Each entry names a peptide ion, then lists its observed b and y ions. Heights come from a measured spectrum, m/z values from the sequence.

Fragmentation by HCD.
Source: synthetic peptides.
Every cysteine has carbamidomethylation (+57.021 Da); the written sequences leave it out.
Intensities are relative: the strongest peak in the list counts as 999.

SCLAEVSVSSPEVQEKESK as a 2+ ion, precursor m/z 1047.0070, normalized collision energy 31
> (147.113, 27) y1
> (234.145, 96) y2
> (248.070, 547) b2
> (361.154, 630) b3
> (363.187, 96) y3
> (432.191, 397) b4
> (491.282, 178) y4
> (561.234, 493) b5
> (620.325, 192) y5
> (660.302, 219) b6
> (717.360, 82) y13++
> (747.334, 96) b7
> (748.384, 246) y6
> (766.894, 55) y14++
> (831.415, 68) y15++
> (846.403, 41) b8
> (847.452, 110) y7
> (866.934, 96) y16++
> (923.476, 82) y17++
> (933.435, 41) b9
> (1073.547, 698) y9
> (1160.579, 410) y10
> (1247.611, 999) y11
> (1346.680, 370) y12
> (1433.712, 972) y13
> (1532.780, 356) y14
> (1661.823, 192) y15
> (1732.860, 123) y16
> (1859.869, 41) b17

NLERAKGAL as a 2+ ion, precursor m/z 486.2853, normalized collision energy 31
> (132.102, 450) y1
> (203.139, 170) y2
> (228.134, 240) b2
> (372.722, 130) y7++
> (385.219, 180) b7++
> (420.738, 410) b8++
> (429.264, 430) y8++
> (513.278, 110) b4
> (584.315, 140) b5
> (615.394, 220) y6
> (712.410, 599) b6
> (744.436, 999) y7
> (769.432, 160) b7
> (840.469, 170) b8
> (857.520, 190) y8

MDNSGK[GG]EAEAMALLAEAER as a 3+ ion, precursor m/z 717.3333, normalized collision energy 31
> (175.119, 120) y1
> (247.075, 80) b2
> (304.162, 60) y2
> (344.685, 30) y6++
> (361.118, 40) b3
> (375.199, 170) y3
> (448.150, 40) b4
> (474.198, 30) b8++
> (504.241, 350) y4
> (505.171, 20) b5
> (538.719, 30) b9++
> (574.238, 210) b10++
> (575.278, 999) y5
> (639.758, 90) b11++
> (675.277, 160) b12++
> (688.362, 889) y6
> (731.819, 50) b13++
> (747.309, 50) b6
> (788.361, 30) b14++
> (801.446, 579) y7
> (872.484, 509) y8
> (876.352, 40) b7
> (947.389, 70) b8
> (1003.524, 170) y9
> (1074.561, 80) y10
> (1076.431, 40) b9
> (1147.468, 160) b10
> (1203.604, 40) y11
> (1274.641, 30) y12
> (1278.509, 30) b11
> (1349.546, 90) b12
> (1462.630, 30) b13

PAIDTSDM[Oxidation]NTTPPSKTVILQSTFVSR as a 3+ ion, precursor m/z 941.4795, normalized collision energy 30
> (169.097, 619) b2
> (175.119, 70) y1
> (262.151, 50) y2
> (282.181, 170) b3
> (361.219, 20) y3
> (397.208, 280) b4
> (498.256, 60) b5
> (508.288, 40) y4
> (585.288, 20) b6
> (609.336, 70) y5
> (689.906, 10) y12++
> (696.367, 170) y6
> (700.315, 100) b7
> (781.949, 40) y14++
> (824.426, 270) y7
> (830.475, 999) y15++
> (837.388, 30) b16++
> (847.350, 20) b8
> (880.999, 50) y16++
> (886.922, 10) b17++
> (931.523, 10) y17++
> (937.510, 340) y8
> (961.393, 20) b9
> (988.544, 40) y18++
> (1050.594, 320) y9
> (1062.062, 70) y19++
> (1149.663, 140) y10
> (1163.091, 80) y21++
> (1213.615, 90) y22++
> (1250.710, 170) y11
> (1271.129, 200) y23++
> (1327.671, 90) y24++
> (1363.189, 50) y25++
> (1378.805, 10) y12
> (1465.837, 20) y13
> (1562.890, 90) y14
> (1659.943, 140) y15

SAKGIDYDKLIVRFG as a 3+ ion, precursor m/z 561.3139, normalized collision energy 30
> (159.076, 120) b2
> (223.108, 50) y2
> (287.171, 40) b3
> (344.193, 80) b4
> (352.726, 20) y6++
> (379.209, 90) y3
> (416.774, 190) y7++
> (457.277, 120) b5
> (474.287, 50) y8++
> (478.277, 519) y4
> (489.748, 30) b9++
> (546.290, 190) b10++
> (555.819, 270) y9++
> (572.304, 230) b6
> (591.361, 999) y5
> (602.832, 40) b11++
> (613.332, 90) y10++
> (669.874, 80) y11++
> (698.385, 869) y12++
> (704.445, 769) y6
> (735.367, 70) b7
> (762.433, 460) y13++
> (797.951, 30) y14++
> (832.540, 100) y7
> (850.394, 280) b8
> (947.567, 60) y8
> (978.489, 120) b9
> (1091.573, 20) b10
> (1225.658, 30) y10

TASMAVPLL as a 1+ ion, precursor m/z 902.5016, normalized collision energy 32
> (173.092, 50) b2
> (245.186, 140) y2
> (260.124, 140) b3
> (342.239, 999) y3
> (391.165, 150) b4
> (441.307, 130) y4
> (462.202, 619) b5
> (561.270, 180) b6
> (658.323, 20) b7

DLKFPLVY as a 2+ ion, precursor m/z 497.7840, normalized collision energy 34
> (182.081, 999) y1
> (229.118, 60) b2
> (281.150, 190) y2
> (301.171, 100) b5++
> (357.213, 130) b3
> (504.282, 360) b4
> (601.334, 180) b5
> (714.419, 709) b6
> (766.450, 50) y6
> (813.487, 200) b7

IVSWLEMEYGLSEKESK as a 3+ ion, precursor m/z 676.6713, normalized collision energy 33
> (147.113, 151) y1
> (213.160, 942) b2
> (234.145, 509) y2
> (300.192, 132) b3
> (363.187, 189) y3
> (439.235, 38) y8++
> (486.271, 38) b4
> (491.282, 452) y4
> (520.767, 151) y9++
> (585.288, 38) y10++
> (620.325, 189) y5
> (650.808, 207) y11++
> (707.357, 716) y6
> (715.329, 245) y12++
> (771.871, 452) y13++
> (820.441, 245) y7
> (859.438, 75) b7
> (864.911, 132) y14++
> (877.463, 999) y8
> (908.427, 452) y15++
> (957.961, 57) y16++
> (1040.526, 848) y9
> (1151.544, 113) b9
> (1169.568, 547) y10
> (1300.609, 584) y11
> (1429.651, 396) y12
> (1542.736, 170) y13

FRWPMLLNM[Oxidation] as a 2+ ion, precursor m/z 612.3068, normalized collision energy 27
> (166.053, 450) y1
> (280.096, 729) y2
> (304.177, 120) b2
> (393.180, 190) y3
> (416.220, 70) b6++
> (472.762, 70) b7++
> (490.256, 110) b3
> (506.264, 60) y4
> (529.784, 30) b8++
> (587.309, 40) b4
> (637.305, 20) y5
> (718.349, 260) b5
> (734.358, 70) y6
> (831.433, 729) b6
> (920.437, 60) y7
> (944.518, 999) b7
> (1058.560, 480) b8

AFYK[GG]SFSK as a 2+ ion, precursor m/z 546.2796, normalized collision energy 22
> (147.113, 80) y1
> (219.113, 380) b2
> (234.145, 110) y2
> (381.213, 60) y3
> (382.176, 80) b3
> (437.227, 669) y6++
> (468.245, 260) y4
> (510.761, 260) y7++
> (624.314, 130) b4
> (710.383, 360) y5
> (858.414, 70) b6
> (873.446, 999) y6
> (945.446, 90) b7
> (1020.515, 20) y7